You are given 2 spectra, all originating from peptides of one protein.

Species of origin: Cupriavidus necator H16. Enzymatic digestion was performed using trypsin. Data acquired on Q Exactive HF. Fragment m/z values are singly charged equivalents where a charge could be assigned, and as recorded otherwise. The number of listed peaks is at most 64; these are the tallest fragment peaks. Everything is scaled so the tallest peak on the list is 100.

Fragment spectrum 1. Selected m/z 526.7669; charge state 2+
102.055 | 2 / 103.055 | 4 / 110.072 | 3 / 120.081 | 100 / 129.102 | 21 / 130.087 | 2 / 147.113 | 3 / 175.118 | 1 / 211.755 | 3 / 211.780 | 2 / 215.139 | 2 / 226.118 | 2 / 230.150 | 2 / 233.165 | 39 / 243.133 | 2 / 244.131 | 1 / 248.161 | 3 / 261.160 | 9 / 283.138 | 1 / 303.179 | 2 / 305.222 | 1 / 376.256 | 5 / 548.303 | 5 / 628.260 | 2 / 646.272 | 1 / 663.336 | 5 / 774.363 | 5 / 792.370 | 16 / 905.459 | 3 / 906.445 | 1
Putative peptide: FLEDGDKTK
Estimated confidence: very strong
Other possibilities: none in contention
Peak annotations: 147.113 y1+ | 248.161 y2+ | 376.256 y3+ | 548.303 y5+ | 663.336 y6+ | 792.370 y7+ | 905.459 y8+ | 261.160 b2+ | 129.102 y1-H2O+ | 130.087 y1-NH3+ | 230.150 y2-H2O+ | 774.363 y7-H2O+ | 233.165 a2+ | 215.139 internal LE-CO | 243.133 internal LE | 244.131 internal DK | 102.055 imm(E) | 120.081 imm(F)

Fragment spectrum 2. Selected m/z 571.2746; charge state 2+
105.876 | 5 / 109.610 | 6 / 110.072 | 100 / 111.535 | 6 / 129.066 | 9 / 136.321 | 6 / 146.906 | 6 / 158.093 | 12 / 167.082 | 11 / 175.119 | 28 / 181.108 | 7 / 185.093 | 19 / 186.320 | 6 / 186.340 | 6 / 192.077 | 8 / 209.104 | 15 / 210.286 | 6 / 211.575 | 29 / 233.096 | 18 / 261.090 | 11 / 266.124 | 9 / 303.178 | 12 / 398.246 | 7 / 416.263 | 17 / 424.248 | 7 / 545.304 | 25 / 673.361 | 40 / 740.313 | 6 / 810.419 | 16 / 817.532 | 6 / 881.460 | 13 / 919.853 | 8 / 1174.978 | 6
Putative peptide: EMAHQEIGAR
Estimated confidence: very strong
Other possibilities: none in contention
Peak annotations: 175.119 y1+ | 303.178 y3+ | 416.263 y4+ | 545.304 y5+ | 673.361 y6+ | 810.419 y7+ | 881.460 y8+ | 261.090 b2+ | 158.093 y1-NH3+ | 233.096 a2+ | 129.066 internal GA | 181.108 internal AH-CO | 209.104 internal AH | 266.124 internal HQ | 110.072 imm(H)

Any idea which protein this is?
Translation initiation factor IF-3 (infC, A0AAE5ZCV1).

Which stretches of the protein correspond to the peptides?
FLEDGDKTK (111-119), EMAHQEIGAR (128-137).

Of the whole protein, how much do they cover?
11% coverage, from 19 of 173 residues.